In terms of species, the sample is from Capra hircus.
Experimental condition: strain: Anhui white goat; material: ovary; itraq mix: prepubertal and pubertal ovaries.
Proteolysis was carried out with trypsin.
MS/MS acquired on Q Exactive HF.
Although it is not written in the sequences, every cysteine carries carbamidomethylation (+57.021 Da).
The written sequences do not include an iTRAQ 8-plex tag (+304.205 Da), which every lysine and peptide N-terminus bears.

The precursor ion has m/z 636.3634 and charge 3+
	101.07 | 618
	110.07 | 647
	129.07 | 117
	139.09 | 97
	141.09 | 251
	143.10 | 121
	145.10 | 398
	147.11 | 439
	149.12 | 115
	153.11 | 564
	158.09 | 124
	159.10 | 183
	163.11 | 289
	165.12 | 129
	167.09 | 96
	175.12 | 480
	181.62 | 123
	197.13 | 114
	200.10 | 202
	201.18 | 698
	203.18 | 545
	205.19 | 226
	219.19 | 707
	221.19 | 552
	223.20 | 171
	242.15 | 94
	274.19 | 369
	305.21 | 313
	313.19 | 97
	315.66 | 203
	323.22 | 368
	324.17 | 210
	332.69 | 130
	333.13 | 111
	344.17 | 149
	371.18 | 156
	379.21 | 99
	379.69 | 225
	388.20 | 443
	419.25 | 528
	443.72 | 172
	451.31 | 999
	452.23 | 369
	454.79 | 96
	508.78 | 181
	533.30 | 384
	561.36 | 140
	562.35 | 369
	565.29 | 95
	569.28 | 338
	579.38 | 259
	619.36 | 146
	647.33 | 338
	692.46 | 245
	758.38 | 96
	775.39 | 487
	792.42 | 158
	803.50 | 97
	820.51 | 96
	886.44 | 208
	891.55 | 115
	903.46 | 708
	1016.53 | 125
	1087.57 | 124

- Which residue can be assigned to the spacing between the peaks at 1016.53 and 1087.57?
  The gap is 71.04, which matches alanine (A), residue mass 71.04.

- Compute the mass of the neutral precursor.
  Neutral mass: 1906.068 Da; formula: (m/z − 1.00728) × 3.

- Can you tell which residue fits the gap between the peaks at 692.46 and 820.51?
  They sit 128.05 apart, and that matches glutamine (Q) (residue mass 128.06).

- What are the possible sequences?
    NNNQQLAQLQK (0.99)

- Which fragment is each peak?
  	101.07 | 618 Imm-Q
	110.07 | 647 none
	129.07 | 117 none
	139.09 | 97 none
	141.09 | 251 none
	143.10 | 121 none
	145.10 | 398 none
	147.11 | 439 none
	149.12 | 115 none
	153.11 | 564 none
	158.09 | 124 none
	159.10 | 183 none
	163.11 | 289 none
	165.12 | 129 none
	167.09 | 96 none
	175.12 | 480 none
	181.62 | 123 none
	197.13 | 114 none
	200.10 | 202 none
	201.18 | 698 none
	203.18 | 545 none
	205.19 | 226 none
	219.19 | 707 none
	221.19 | 552 none
	223.20 | 171 none
	242.15 | 94 none
	274.19 | 369 none
	305.21 | 313 cleaved tag
	313.19 | 97 none
	315.66 | 203 none
	323.22 | 368 none
	324.17 | 210 none
	332.69 | 130 none
	333.13 | 111 none
	344.17 | 149 none
	371.18 | 156 none
	379.21 | 99 none
	379.69 | 225 none
	388.20 | 443 none
	419.25 | 528 b1
	443.72 | 172 none
	451.31 | 999 y1
	452.23 | 369 none
	454.79 | 96 none
	508.78 | 181 none
	533.30 | 384 b2
	561.36 | 140 y2-H2O
	562.35 | 369 y2-NH3
	565.29 | 95 none
	569.28 | 338 none
	579.38 | 259 y2
	619.36 | 146 none
	647.33 | 338 b3
	692.46 | 245 y3
	758.38 | 96 b4-NH3
	775.39 | 487 b4
	792.42 | 158 none
	803.50 | 97 y4-NH3
	820.51 | 96 y4
	886.44 | 208 b5-NH3
	891.55 | 115 y5
	903.46 | 708 b5
	1016.53 | 125 b6
	1087.57 | 124 b7

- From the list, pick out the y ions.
  y1, y2, y3, y4 and y5.

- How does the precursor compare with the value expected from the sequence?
  The calculated m/z comes out at 636.3688, for an error of -8.5 ppm.